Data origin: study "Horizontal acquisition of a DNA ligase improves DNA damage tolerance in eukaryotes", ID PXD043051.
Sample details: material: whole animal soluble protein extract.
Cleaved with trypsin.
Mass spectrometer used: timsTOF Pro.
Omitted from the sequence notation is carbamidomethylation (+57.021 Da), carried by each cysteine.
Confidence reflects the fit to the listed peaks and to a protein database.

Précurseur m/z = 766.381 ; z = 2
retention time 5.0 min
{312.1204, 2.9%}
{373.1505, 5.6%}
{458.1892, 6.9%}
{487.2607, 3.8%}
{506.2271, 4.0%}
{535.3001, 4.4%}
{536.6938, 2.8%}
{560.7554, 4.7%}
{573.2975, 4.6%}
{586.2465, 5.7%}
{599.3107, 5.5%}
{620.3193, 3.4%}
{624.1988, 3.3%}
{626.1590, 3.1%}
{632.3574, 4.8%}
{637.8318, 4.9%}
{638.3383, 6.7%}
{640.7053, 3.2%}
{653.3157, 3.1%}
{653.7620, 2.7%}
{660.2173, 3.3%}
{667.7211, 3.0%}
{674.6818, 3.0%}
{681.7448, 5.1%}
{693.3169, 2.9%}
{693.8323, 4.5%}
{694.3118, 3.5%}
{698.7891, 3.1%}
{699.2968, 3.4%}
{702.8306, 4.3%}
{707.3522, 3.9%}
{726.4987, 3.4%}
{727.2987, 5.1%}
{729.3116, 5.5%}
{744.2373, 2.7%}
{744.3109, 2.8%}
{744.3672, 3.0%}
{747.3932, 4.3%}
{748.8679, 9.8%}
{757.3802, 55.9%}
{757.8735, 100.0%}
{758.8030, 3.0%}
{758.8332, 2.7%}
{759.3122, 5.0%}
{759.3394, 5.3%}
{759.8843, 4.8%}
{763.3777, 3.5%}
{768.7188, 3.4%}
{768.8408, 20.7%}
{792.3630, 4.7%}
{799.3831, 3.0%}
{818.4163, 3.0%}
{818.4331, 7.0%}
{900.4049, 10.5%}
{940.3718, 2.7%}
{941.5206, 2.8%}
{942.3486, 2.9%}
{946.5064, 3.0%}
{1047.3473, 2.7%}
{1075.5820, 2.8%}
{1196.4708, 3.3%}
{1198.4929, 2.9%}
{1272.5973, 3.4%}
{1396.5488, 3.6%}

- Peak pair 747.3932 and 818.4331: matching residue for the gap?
  Difference 71.0399, in line with alanine (A) (residue mass 71.0371).

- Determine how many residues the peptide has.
  13 amino acid residues.

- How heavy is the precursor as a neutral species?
  The neutral mass is 1530.747 Da, from (m/z − 1.00728) × 2.

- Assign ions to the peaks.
  312.12 = b3-NH3+; 458.19 = b4+; 506.23 = b9-H2O++; 586.25 = b5+; 632.36 = y5+; 637.83 = y11++; 638.34 = y11++ M+1; 693.83 = y12-NH3++; 747.39 = y6+; 757.38 = prec-H2O++; 757.87 = prec-NH3++; 818.43 = y7+; 900.40 = b8+; 946.51 = y8+

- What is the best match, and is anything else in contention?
  QEAEQKADELKDK 0.99

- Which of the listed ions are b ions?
  b4, b5 and b8.

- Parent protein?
  Uncharacterized protein (XAT740_LOCUS37322, A0A815Q5U5, Adineta ricciae), residues 448 to 460.